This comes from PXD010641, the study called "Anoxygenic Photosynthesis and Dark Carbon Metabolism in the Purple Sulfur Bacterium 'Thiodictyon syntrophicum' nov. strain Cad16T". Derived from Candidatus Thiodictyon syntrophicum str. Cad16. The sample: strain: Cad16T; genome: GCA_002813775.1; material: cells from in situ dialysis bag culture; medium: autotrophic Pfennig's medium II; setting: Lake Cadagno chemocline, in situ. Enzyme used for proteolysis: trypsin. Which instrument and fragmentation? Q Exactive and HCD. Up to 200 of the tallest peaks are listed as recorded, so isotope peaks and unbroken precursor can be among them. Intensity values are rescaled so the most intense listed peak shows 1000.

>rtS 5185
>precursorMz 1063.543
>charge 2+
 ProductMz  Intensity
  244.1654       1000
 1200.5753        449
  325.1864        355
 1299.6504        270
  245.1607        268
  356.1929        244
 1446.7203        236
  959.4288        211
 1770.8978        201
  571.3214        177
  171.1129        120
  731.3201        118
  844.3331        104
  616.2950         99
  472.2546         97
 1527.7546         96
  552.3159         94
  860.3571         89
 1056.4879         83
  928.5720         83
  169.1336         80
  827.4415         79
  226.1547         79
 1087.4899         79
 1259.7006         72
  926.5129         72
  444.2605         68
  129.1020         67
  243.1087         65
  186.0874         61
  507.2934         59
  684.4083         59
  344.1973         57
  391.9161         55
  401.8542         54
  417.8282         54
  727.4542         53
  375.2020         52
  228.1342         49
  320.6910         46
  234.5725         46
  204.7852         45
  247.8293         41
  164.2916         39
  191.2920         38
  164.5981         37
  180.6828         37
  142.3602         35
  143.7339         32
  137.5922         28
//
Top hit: LGGQPVQFVLQVEDDAADPK [almost certain]
PTMs: none | Elemental formula: C94H148N24O32 | Theoretical neutral mass: 2125.0691 Da | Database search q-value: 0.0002 | Source protein: Branched chain amino acid ABC transporter substrate-binding protein (THSYN_19440, A0A2K8UBE9) | Species: Candidatus Thiodictyon | Order taken from the database: L1-G2, P5-V6, D15-D18, P19-K20
Peak labels: 244.1654 y_2 | 616.2950 y_6 | 731.3201 y_7 | 860.3571 y_8 | 959.4288 y_9 | 1087.4899 y_10 | 1200.5753 y_11 | 1299.6504 y_12 | 1446.7203 y_13 | 1770.8978 y_16 | 171.1129 b_2 | 228.1342 b_3 | 356.1929 b_4 | 552.3159 b_6 | 827.4415 b_8 | 926.5129 b_9 | 129.1020 y_1-18 | 226.1547 y_2-18 | 186.0874 internal GQ | 243.1087 internal GGQ | 325.1864 internal QPV | 375.2020 internal VQF | 472.2546 internal PVQF | 571.3214 internal PVQFV | 684.4083 internal PVQFVL